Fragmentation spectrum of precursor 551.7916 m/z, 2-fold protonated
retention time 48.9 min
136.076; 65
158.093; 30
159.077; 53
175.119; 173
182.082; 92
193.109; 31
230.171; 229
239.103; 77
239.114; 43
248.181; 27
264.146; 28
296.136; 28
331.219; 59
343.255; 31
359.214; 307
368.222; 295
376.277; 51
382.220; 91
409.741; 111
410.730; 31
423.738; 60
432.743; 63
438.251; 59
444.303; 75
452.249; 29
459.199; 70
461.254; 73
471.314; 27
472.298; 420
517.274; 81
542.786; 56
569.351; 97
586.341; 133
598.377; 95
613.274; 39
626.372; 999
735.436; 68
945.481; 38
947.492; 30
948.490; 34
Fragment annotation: [(182.082, "y1"), (239.103, "y2"), (359.214, "b1"), (472.298, "b2"), (569.351, "b3"), (626.372, "b4"), (382.220, "b5++"), (432.743, "b6++"), (461.254, "b7++"), (459.199, "y4-H2O"), (613.274, "y6-H2O"), (423.738, "b6-H2O++"), (452.249, "b7-H2O++"), (331.219, "a1"), (444.303, "a2"), (598.377, "a4"), (542.786, "p-H2O++"), (159.077, "TG internal"), (239.114, "HT internal"), (296.136, "GHT internal"), (136.076, "imm(Y)"), (230.171, "cleaved tag")]
Call: (+229.16)-ELPGHTGY (99%)
Mods: a TMT 6/10/11-plex tag on the N-terminus; Molecular formula: C47[13C]4H76N11[15N]O15; Calculated monoisotopic mass: 1101.5658 Da; Precursor error: +2.6 ppm; Backbone bonds with an ion: 7 of 7; Specificity: one end was not made by the enzyme

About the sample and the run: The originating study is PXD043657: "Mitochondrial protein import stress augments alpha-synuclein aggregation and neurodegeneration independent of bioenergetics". The sample was obtained from Mus musculus. Sample details: material: spinal cord, Triton X-100 insoluble fraction; extract: 0.5% Triton X-100 insoluble fraction. The peptides come from proteins digested with trypsin. Spectra from Orbitrap Fusion Lumos.